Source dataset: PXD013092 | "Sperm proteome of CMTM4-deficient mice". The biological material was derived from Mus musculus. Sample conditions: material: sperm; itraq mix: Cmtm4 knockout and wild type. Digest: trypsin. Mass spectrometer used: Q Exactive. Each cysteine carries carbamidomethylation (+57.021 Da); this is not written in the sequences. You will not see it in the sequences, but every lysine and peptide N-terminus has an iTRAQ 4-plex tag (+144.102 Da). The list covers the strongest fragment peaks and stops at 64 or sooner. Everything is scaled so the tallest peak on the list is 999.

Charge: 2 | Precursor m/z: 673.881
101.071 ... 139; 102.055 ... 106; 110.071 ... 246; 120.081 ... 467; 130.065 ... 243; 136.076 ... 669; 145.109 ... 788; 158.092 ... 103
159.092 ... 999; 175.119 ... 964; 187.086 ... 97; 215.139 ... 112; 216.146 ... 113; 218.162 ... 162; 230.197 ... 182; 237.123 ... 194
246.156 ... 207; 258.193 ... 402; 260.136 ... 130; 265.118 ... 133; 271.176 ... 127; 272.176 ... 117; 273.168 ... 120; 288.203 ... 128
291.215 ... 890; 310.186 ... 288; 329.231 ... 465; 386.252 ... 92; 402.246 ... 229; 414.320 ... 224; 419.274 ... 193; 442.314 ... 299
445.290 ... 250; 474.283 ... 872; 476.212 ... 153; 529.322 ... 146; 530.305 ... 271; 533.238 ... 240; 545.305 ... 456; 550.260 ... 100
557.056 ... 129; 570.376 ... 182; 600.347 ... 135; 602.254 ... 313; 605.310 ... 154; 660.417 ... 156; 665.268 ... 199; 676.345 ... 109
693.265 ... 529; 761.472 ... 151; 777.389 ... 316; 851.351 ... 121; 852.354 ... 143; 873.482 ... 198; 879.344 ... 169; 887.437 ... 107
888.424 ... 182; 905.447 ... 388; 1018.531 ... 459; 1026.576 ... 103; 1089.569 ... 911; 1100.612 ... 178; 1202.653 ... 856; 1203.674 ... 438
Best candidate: LALQTSDWIR
Match probability: 99%
Modified residues: only the fixed ones
Elemental formula: C58[13C]3H99N16[15N]O17
Monoisotopic mass: 1345.7476 Da
Share of listed intensity explained: 46%
Cleavages seen: 8 of 9
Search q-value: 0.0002
Assignments: 175.12 = y1, 288.20 = y2, 474.28 = y3, 676.35 = y5, 777.39 = y6, 905.45 = y7, 1018.53 = y8, 1089.57 = y9, 258.19 = b1, 329.23 = b2, 442.31 = b3, 570.38 = b4, 873.48 = b7, 158.09 = y1-NH3, 271.18 = y2-NH3, 887.44 = y7-H2O, 888.42 = y7-NH3, 230.20 = a1, 414.32 = a3, 101.07 = imm Q, 159.09 = imm W, 145.11 = tag ion